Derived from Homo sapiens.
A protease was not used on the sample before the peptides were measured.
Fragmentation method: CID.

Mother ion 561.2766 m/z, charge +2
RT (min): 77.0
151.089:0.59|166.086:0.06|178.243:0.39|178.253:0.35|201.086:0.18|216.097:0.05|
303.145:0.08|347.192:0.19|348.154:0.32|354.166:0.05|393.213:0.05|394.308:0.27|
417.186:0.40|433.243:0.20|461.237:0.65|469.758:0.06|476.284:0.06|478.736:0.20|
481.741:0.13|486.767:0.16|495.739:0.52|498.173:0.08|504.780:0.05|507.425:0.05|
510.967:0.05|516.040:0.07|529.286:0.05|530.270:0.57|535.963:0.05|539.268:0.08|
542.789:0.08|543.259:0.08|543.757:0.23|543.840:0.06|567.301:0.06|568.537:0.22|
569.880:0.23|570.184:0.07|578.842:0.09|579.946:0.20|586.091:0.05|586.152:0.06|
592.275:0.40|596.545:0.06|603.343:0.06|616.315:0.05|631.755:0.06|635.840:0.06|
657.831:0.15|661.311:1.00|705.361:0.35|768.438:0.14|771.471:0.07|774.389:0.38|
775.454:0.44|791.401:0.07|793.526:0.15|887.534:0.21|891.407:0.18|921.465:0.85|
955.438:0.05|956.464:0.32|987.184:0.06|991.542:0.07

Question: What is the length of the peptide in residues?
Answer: A total of 9 residues.

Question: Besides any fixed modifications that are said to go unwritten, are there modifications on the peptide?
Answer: No, there is none to report.

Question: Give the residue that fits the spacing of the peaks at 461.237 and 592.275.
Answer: The match is methionine (M): gap 131.038, residue mass 131.040.

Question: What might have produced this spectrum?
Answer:
- AEFIMLNHF, very strong, 99%

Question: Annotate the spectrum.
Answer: 166.086 y1, 303.145 y2, 417.186 y3, 530.270 y4, 661.311 y5, 774.389 y6, 921.465 y7, 201.086 b2, 348.154 b3, 461.237 b4, 592.275 b5, 705.361 b6, 956.464 b8, 478.736 b8^2, 433.243 a4

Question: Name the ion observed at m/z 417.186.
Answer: It is y3 at m/z 417.186: the last 3 residues (NHF), charge 1+.